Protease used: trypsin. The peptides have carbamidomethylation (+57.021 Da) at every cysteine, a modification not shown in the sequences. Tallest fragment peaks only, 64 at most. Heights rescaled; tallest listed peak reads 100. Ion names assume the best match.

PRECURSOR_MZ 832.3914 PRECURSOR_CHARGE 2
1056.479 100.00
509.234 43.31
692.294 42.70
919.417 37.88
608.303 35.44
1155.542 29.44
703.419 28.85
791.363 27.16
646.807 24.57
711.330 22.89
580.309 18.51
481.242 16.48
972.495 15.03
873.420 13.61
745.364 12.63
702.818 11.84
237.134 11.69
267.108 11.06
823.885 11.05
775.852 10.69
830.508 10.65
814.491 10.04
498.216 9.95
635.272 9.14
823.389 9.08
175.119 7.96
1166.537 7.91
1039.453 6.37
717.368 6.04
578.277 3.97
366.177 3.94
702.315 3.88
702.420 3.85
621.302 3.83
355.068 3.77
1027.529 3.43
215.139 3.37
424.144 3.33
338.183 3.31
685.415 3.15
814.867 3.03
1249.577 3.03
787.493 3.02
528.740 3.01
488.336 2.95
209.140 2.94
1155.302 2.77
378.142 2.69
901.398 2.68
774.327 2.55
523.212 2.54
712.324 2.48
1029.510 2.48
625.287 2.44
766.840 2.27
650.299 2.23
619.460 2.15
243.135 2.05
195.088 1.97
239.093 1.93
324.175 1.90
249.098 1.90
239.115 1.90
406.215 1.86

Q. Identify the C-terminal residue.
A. R (arginine).

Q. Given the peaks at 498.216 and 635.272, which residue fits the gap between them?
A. It works out to 137.056, which fits histidine (H) (residue mass 137.059).

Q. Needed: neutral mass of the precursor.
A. That works out to 1662.768 Da: (m/z − 1.00728) × 2.

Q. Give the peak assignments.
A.
mz,ion
175.12,y(1)+ +R
338.18,y(2)+ +Y
498.22,y(3)+ +C
635.27,y(4)+ +H
692.29,y(5)+ +G
791.36,y(6)+ +V
919.42,y(7)+ +Q
1056.48,y(8)+ +H
528.74,y(8)++
1155.54,y(9)+ +V
578.28,y(9)++
646.81,y(10)++ +H
711.33,y(11)++ +E
775.85,y(12)++ +E
243.14,b(2)+ +IE
509.23,b(4)+ +EH
608.30,b(5)+ +V
745.36,b(6)+ +H
873.42,b(7)+ +Q
972.50,b(8)+ +V
1029.51,b(9)+ +G
774.33,y(6)-NH3+
1039.45,y(8)-NH3+
702.82,y(11)-NH3++
766.84,y(12)-H2O++
215.14,a(2)+
481.24,a(4)+
580.31,a(5)+
717.37,a(6)+
823.39,parent-H2O++
823.89,parent-NH3++
195.09,int. GH
209.14,int. HV-CO
237.13,int. HV
239.12,int. EH-CO
249.10,int. EH-H2O
267.11,int. EH
366.18,int. EHV

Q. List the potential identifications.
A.
1) IEEHVHQVGHCYR, probability 99%